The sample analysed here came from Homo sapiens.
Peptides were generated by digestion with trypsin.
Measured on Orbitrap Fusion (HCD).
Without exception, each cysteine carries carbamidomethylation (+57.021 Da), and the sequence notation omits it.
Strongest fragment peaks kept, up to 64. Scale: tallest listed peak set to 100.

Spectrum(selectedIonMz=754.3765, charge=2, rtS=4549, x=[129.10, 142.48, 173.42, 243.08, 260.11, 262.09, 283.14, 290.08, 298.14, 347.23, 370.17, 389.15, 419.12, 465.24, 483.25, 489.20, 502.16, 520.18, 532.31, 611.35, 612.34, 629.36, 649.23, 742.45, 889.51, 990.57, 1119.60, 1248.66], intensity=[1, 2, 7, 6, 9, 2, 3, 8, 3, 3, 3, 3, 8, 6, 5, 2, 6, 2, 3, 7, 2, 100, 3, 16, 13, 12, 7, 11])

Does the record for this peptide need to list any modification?
No, none.

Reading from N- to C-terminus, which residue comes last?
K, that is, lysine.

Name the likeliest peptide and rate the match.
- VCEETFIPGQSLK: very high

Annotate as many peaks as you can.
y3: 347.23
y5: 532.31
y6: 629.36
y7: 742.45
y8: 889.51
y9: 990.57
y10: 1119.60
y11: 1248.66
b2: 260.11
b3: 389.15
y1-18: 129.10
y6-18: 611.35
y6-17: 612.34
internal-CE-28: 262.09
internal-PGQ: 283.14
internal-CE: 290.08
internal-PGQS: 370.17
internal-CEE: 419.12
internal-PGQSL: 483.25

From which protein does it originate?
Paternally-expressed gene 3 protein (PEG3, Q9GZU2), residues 661 to 673.

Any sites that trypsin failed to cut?
Zero.